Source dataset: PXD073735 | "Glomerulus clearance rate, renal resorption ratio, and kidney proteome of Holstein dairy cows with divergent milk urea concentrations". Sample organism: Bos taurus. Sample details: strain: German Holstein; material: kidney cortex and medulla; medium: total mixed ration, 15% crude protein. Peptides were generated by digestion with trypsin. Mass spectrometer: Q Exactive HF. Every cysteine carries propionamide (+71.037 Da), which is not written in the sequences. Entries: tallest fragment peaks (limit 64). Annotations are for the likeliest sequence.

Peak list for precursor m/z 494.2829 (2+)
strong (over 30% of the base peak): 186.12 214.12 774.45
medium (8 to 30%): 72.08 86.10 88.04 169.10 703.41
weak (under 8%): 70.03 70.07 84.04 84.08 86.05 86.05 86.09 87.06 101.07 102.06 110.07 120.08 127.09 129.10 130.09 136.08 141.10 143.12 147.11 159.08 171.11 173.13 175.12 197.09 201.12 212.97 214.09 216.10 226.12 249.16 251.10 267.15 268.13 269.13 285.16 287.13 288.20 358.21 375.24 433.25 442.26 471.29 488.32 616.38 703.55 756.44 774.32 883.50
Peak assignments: 175.12: y1 +R, 288.20: y2 +I, 375.24: y3 +S, 488.32: y4 +L, 616.38: y5 +Q, 703.41: y6 +S, 774.45: y7 +A, 214.12: b2 +NV, 285.16: b3 +A, 358.21: y3-17, 471.29: y4-17, 756.44: y7-18, 197.09: b2-17, 267.15: b3-18, 268.13: b3-17, 87.06: a1, 186.12: a2, 143.12: int(VA-28), 159.08: int(AS), 171.11: int(VA), 173.13: int(LS-28), 201.12: int(LS), 216.10: int(SQ), 287.13: int(ASQ), 72.08: Imm-V, 84.04: Imm-Q-17, 86.10: Imm-L/I, 101.07: Imm-Q
Proposed peptide: NVASQLSIR
Match probability: 99%
Close rivals: -
Elemental formula: C41H74N14O14
Error: +0.4 ppm
Intensity explained: 78%
Cleavages seen: 7 of 8
Neutral mass: 986.551 Da
Order taken from the database: N1-V2